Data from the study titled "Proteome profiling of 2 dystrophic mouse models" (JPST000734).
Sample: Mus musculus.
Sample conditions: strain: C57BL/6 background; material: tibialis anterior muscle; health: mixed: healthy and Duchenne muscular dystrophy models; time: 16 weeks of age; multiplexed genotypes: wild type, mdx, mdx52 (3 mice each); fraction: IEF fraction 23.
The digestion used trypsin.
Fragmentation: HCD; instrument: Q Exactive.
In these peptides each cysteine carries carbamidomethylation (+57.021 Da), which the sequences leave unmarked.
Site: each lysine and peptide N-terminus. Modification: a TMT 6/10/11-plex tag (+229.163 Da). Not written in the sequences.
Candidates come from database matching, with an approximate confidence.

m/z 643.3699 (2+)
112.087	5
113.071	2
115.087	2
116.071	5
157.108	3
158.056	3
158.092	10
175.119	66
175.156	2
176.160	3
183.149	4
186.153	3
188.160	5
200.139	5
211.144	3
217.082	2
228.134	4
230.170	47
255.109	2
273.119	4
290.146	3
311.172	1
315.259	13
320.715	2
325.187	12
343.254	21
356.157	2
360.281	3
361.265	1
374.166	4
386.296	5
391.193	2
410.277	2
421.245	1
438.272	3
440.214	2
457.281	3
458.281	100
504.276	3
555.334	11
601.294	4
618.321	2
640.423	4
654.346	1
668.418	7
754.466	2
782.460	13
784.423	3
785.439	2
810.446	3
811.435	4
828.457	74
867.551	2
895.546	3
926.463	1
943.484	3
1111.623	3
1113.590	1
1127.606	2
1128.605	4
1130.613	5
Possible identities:
1) LDPINLTDR (confidence 99%)
Calculated monoisotopic mass: 1284.7241 Da
Error: +0.9 ppm
Intensity explained: 88%
Backbone bonds with an ion: 8 of 8
Residues whose order the peaks leave open: none
Annotated peaks:
immonium R-NH3 112.087
y1-H2O 157.108
y1-NH3 158.092
y1 175.119
internal PI-CO 183.149
internal IN-CO 200.139
internal PI 211.144
internal TD 217.082
internal IN 228.134
cleaved tag 230.170
y2-NH3 273.119
y2 290.146
a1 315.259
internal PIN 325.187
b1 343.254
y3-NH3 374.166
y3 391.193
internal PINL 438.272
internal DPIN 440.214
b2 458.281
y4 504.276
b3 555.334
y5-NH3 601.294
y5 618.321
a4 640.423
internal PINLTD 654.346
b4 668.418
a5 754.466
b5 782.460
y7-H2O 810.446
y7-NH3 811.435
y7 828.457
a6 867.551
b6 895.546
y8-NH3 926.463
y8 943.484
b8 1111.623